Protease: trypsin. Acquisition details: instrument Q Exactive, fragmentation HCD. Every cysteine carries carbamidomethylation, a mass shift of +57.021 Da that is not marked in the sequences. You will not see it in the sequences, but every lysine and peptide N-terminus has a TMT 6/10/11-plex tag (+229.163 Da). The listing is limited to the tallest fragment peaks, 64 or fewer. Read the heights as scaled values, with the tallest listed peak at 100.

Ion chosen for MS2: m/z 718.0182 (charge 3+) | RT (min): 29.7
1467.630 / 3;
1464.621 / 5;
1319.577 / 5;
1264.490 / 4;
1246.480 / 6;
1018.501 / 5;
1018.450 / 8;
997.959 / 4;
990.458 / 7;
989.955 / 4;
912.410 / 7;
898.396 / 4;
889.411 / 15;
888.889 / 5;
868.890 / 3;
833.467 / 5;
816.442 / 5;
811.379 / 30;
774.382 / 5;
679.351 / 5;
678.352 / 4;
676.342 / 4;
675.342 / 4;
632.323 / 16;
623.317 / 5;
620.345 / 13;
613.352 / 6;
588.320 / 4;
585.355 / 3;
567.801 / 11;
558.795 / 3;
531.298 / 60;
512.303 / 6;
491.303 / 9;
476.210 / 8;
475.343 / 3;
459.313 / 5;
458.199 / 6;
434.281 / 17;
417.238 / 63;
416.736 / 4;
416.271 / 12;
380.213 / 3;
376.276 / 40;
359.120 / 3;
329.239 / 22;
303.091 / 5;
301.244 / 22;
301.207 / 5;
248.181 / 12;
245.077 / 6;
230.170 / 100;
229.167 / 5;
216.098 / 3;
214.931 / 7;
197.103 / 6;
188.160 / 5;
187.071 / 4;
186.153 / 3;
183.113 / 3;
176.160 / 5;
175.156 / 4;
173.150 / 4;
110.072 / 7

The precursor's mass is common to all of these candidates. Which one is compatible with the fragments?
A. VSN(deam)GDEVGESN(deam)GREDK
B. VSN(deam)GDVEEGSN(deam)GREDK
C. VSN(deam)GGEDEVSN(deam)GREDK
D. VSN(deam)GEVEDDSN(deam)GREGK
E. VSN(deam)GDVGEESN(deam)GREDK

C, peptide VSN(deam)GGEDEVSN(deam)GREDK. Number of matched b and y ions: 14 for A, 14 for B, 19 for C, 10 for D and 14 for E.

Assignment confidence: confident
What each peak is: 376.28 -> y1; 491.30 -> y2; 620.35 -> y3; 833.47 -> y5; 417.24 -> y5^2+; 567.80 -> y8^2+; 632.32 -> y9^2+; 811.38 -> y13^2+; 868.89 -> y14^2+; 912.41 -> y15^2+; 329.24 -> b1; 416.27 -> b2; 531.30 -> b3; 588.32 -> b4; 774.38 -> b6; 889.41 -> b7; 1018.45 -> b8; 1319.58 -> b11; 888.89 -> b15^2+; 380.21 -> y4-NH3^2+; 816.44 -> y5-NH3; 1018.50 -> y7-NH3; 558.80 -> y8-H2O^2+; 623.32 -> y9-H2O^2+; 301.24 -> a1; 990.46 -> a8; 187.07 -> int(GE); 245.08 -> int(ED); 359.12 -> int(N(deam)GGE); 458.20 -> int(N(deam)GRE); 230.17 -> cleaved tag